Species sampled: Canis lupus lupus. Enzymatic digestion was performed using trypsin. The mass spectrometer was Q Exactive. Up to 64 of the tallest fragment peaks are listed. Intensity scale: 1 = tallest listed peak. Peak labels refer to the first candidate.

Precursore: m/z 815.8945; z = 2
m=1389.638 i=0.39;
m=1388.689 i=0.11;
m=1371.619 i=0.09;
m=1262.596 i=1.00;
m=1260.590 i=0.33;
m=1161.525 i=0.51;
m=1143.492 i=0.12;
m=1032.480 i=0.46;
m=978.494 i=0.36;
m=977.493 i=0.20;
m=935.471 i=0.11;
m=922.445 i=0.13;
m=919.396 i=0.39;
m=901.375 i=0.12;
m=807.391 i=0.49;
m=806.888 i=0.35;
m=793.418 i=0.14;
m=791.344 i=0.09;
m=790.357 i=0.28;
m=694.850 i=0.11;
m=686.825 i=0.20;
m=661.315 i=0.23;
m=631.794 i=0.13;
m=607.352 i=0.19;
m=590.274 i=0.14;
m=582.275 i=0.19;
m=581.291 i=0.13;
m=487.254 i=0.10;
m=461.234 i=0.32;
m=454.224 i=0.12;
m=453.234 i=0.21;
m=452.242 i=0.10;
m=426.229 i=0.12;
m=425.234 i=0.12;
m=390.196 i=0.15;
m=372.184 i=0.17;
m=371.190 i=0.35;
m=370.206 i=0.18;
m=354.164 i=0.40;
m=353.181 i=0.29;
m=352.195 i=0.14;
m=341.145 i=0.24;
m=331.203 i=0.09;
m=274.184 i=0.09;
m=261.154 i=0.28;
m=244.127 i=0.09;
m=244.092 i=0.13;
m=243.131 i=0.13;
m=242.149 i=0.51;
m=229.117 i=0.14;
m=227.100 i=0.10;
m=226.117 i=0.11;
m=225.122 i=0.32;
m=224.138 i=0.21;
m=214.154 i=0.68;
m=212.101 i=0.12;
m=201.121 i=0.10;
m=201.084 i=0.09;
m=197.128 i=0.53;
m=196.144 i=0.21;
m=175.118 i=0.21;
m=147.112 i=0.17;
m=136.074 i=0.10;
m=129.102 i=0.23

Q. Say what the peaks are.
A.
  147.112 y1 +K
  261.154 y2 +N
  390.196 y3 +E
  461.234 y4 +A
  590.274 y5 +E
  661.315 y6 +A
  790.357 y7 +E
  919.396 y8 +E
  1032.480 y9 +L
  1161.525 y10 +E
  1260.590 y11 +V
  1389.638 y12 +E
  242.149 b2 +QL
  371.190 b3 +E
  129.102 y1-H2O
  244.127 y2-NH3
  372.184 y3-H2O
  1371.619 y12-H2O
  224.138 b2-H2O
  225.122 b2-NH3
  353.181 b3-H2O
  354.164 b3-NH3
  453.234 b4-NH3
  581.291 b5-H2O
  582.275 b5-NH3
  214.154 a2
  806.888 precursor-H2O++
  201.084 internal EA
  201.121 internal EV-CO
  229.117 internal EV
  243.131 internal LE
  244.092 internal EN
  807.391 precursor-H2O++ iso1

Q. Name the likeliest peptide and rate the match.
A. QLEVELEEAEAENK
Conf.: 0.99